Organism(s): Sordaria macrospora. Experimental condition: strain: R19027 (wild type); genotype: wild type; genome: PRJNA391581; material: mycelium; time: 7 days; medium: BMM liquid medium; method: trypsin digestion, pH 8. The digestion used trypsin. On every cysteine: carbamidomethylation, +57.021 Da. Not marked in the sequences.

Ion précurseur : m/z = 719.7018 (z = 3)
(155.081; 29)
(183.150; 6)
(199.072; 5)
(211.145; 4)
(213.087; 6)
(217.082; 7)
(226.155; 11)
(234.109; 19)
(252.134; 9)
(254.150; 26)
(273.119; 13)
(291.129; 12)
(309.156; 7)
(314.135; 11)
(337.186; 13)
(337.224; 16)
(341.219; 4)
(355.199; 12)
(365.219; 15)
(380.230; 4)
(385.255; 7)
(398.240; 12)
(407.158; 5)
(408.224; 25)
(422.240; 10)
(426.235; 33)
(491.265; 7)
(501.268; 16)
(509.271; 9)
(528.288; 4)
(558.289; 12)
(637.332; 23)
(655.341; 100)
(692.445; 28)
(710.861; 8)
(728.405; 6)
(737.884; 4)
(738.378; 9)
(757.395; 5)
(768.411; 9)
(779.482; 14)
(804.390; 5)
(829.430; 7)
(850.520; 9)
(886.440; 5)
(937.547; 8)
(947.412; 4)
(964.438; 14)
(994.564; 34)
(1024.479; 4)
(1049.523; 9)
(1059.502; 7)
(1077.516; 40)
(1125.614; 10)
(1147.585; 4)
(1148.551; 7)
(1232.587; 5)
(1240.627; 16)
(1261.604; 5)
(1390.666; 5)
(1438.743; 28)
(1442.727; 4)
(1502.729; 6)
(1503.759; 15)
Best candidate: PGVTAPSGTSKYDQIPGPLGSQ
Probability: 98%
Mods: none; Chemical formula: C94H149N25O33; Theoretical neutral mass: 2156.0750 Da; Error: +4.0 ppm; Share of listed intensity explained: 52%; Taxon: Sordaria macrospora; Neutral mass: 2156.084 Da; Stretches of unproven order: P1-G2, P6-D13, Q14-I15, P18-L19, S21-Q22
Fragment matches:
(155.081; 29) (b2)
(183.150; 6) (internal IP-CO)
(199.072; 5) (n/a)
(211.145; 4) (internal IP)
(213.087; 6) (n/a)
(217.082; 7) (y2-NH3)
(226.155; 11) (a3)
(234.109; 19) (y2)
(252.134; 9) (internal PGP)
(254.150; 26) (b3)
(273.119; 13) (y3-H2O)
(291.129; 12) (y3)
(309.156; 7) (n/a)
(314.135; 11) (n/a)
(337.186; 13) (b4-H2O)
(337.224; 16) (n/a)
(341.219; 4) (n/a)
(355.199; 12) (b4)
(365.219; 15) (internal IPGP)
(380.230; 4) (n/a)
(385.255; 7) (n/a)
(398.240; 12) (a5)
(407.158; 5) (internal YDQ)
(408.224; 25) (b5-H2O)
(422.240; 10) (internal PGPLG)
(426.235; 33) (b5)
(491.265; 7) (n/a)
(501.268; 16) (y5)
(509.271; 9) (internal PGPLGS)
(528.288; 4) (n/a)
(558.289; 12) (y6)
(637.332; 23) (y7-H2O)
(655.341; 100) (y7)
(692.445; 28) (n/a)
(710.861; 8) (n/a)
(728.405; 6) (n/a)
(737.884; 4) (n/a)
(738.378; 9) (n/a)
(757.395; 5) (n/a)
(768.411; 9) (n/a)
(779.482; 14) (n/a)
(804.390; 5) (n/a)
(829.430; 7) (n/a)
(850.520; 9) (n/a)
(886.440; 5) (n/a)
(937.547; 8) (n/a)
(947.412; 4) (n/a)
(964.438; 14) (n/a)
(994.564; 34) (n/a)
(1024.479; 4) (n/a)
(1049.523; 9) (n/a)
(1059.502; 7) (n/a)
(1077.516; 40) (n/a)
(1125.614; 10) (n/a)
(1147.585; 4) (n/a)
(1148.551; 7) (n/a)
(1232.587; 5) (n/a)
(1240.627; 16) (n/a)
(1261.604; 5) (b13)
(1390.666; 5) (n/a)
(1438.743; 28) (n/a)
(1442.727; 4) (n/a)
(1502.729; 6) (n/a)
(1503.759; 15) (n/a)